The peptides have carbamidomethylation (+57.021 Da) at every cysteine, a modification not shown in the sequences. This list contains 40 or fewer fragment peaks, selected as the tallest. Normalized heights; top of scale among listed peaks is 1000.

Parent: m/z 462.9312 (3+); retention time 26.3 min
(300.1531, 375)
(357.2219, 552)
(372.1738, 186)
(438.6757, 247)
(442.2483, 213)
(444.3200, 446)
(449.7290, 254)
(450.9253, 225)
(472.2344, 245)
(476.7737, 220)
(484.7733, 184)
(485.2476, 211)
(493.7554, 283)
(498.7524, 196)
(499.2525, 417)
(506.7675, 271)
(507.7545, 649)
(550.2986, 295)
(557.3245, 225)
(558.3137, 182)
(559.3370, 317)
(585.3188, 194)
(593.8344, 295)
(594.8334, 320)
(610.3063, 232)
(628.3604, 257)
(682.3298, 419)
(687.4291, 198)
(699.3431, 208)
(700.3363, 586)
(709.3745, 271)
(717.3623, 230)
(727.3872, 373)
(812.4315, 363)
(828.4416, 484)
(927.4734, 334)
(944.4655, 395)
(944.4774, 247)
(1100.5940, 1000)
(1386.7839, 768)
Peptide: TVRPMDKDAILK [near certain, 99%]
Elemental formula: C60H107N17O18S; Theoretical neutral mass: 1385.7701 Da; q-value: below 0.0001; Measured neutral mass: 1385.772 Da; Order not fixed by the main ion series: T1-V2, P4-M5, I10-K12
Peak annotations: y_4 at 444.3200, y_5 at 559.3370, y_6 at 687.4291, y_10 2+ at 593.8344, b_3 at 357.2219, b_5 at 585.3188, b_6 at 700.3363, b_7 at 828.4416, b_8 2+ at 472.2344, b_9 2+ at 507.7545, b_6-H2O at 682.3298, b_9-H2O 2+ at 498.7524, a_5 at 557.3245, internal DAI at 300.1531

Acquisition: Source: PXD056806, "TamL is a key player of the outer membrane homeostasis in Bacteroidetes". organism=Flavobacterium johnsoniae. Conditions of this sample: medium: CYE medium. The peptides result from digestion with trypsin. Source instrument: timsTOF Pro.